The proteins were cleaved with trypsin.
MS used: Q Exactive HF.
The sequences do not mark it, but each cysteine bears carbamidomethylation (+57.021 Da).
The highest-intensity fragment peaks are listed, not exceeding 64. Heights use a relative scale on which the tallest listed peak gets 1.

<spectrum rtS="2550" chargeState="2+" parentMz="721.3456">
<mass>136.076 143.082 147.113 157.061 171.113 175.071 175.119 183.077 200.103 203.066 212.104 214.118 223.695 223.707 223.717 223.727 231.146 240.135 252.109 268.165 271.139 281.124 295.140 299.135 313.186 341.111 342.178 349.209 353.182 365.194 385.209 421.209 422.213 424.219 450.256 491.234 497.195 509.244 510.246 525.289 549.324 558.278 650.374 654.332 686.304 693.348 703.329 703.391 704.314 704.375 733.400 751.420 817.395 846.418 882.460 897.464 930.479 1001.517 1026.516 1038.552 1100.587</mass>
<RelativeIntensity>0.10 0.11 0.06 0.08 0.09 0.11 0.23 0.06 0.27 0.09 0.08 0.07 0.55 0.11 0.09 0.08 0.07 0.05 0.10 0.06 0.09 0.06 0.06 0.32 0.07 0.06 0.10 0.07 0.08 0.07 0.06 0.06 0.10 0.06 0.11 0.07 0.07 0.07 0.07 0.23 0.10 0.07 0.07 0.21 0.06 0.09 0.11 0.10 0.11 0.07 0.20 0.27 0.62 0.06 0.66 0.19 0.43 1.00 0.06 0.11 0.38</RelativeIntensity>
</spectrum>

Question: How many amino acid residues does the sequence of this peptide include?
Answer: Peptide length = 14 residues.

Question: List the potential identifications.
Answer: SDSNGVMTTVTTTK (prob. 99%)

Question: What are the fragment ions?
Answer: y1 at 147.113; a2 at 175.071; b2 at 203.066; y3 at 349.209; y4 at 450.256; y5 at 549.324; y6 at 650.374; y7 at 751.420; y8 at 882.460; y10 at 1038.552
Probable second peptide in the scan: AAAQVAIYEHNVR (2+), giving b2 at 143.082; y1 at 175.119; b3 at 214.118; b4 at 342.178; y4 at 525.289; y5 at 654.332; y6 at 817.395; y7 at 930.479; y8 at 1001.517; y9 at 1100.587